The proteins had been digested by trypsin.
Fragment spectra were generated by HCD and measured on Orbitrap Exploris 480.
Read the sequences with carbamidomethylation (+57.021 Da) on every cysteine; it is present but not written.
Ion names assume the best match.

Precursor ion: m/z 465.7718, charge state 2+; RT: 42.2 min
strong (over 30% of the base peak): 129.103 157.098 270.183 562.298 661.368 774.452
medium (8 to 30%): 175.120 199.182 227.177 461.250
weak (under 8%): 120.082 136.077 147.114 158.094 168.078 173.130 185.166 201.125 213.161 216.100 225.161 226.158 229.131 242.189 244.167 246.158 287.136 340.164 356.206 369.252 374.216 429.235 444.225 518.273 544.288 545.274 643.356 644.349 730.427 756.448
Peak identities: 175.120 -> y1, 246.158 -> y2, 374.216 -> y3, 461.250 -> y4, 562.298 -> y5, 661.368 -> y6, 774.452 -> y7, 157.098 -> b1, 270.183 -> b2, 369.252 -> b3, 158.094 -> y1-17, 229.131 -> y2-17, 356.206 -> y3-18, 444.225 -> y4-17, 544.288 -> y5-18, 545.274 -> y5-17, 643.356 -> y6-18, 756.448 -> y7-18, 129.103 -> a1, 242.189 -> a2, 173.130 -> internal-VT-28, 185.166 -> internal-LV-28, 201.125 -> internal-VT, 213.161 -> internal-LV, 216.100 -> internal-SQ, 287.136 -> internal-SQA
Sequence: [Carbamyl]-LLVTSQAR
Est. probability: 90%
Alternative assignments: none
Monoisotopic mass: 929.5294 Da
Mass error: -0.4 ppm
Share of listed intensity explained: 90%
Measured neutral mass: 929.529 Da